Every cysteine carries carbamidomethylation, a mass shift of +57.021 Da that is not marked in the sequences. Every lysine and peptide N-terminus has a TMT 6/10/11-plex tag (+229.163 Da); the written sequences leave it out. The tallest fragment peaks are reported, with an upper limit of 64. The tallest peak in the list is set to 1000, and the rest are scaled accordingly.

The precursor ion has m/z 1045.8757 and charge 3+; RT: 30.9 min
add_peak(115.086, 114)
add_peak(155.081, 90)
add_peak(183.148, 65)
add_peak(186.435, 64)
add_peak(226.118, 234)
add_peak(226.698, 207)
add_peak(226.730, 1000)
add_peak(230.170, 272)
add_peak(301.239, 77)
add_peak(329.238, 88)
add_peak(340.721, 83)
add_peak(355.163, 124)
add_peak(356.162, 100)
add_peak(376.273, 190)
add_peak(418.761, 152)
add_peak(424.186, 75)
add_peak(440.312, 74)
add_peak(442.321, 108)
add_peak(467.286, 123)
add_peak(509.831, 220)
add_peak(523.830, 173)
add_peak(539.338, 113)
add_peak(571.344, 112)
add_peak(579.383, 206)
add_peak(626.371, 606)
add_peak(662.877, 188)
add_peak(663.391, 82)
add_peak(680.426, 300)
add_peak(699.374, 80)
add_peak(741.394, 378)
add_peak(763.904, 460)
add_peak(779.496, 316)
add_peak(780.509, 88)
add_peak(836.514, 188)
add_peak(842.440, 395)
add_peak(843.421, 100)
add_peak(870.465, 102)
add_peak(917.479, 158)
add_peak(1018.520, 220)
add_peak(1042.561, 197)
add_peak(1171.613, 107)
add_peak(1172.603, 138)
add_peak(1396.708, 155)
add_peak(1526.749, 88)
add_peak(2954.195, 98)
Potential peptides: {"VIHTVGPIYDSDVNPQESLTN[Deamidated]SYK": "99%"}
Modified residues: deamidation on N21
Molecular formula: C134[13C]8H221N31[15N]2O46
Mass error: -4.0 ppm
Bonds covered: 18 of 23
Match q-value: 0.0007
Measured neutral mass: 3134.605 Da
Order not fixed by the main ion series: Y9-D10, S11-D12, V13-N14, P15-Q16, S18-L19
Annotated peaks: GP internal = 155.08, PQ internal = 226.12, whole tag = 230.17, a1 = 301.24, b1 = 329.24, b4++ = 340.72, PQE internal = 355.16, y1 = 376.27, b6++ = 418.76, b2 = 442.32, b7++ = 467.29, b8++ = 523.83, y2 = 539.34, b3 = 579.38, y3 = 626.37, b10++ = 662.88, b4 = 680.43, y4 = 741.39, b12++ = 763.90, b5 = 779.50, b5 M+1 = 780.51, b6 = 836.51, y5 = 842.44, b14++ = 870.47, y7 = 1042.56, y8 = 1171.61, y8 M+1 = 1172.60, y10 = 1396.71

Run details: The sample under study is from Arabidopsis thaliana. Sample details: material: whole seedlings. The digest was prepared with trypsin. The measurements used Q Exactive as the mass spectrometer and HCD for fragmentation.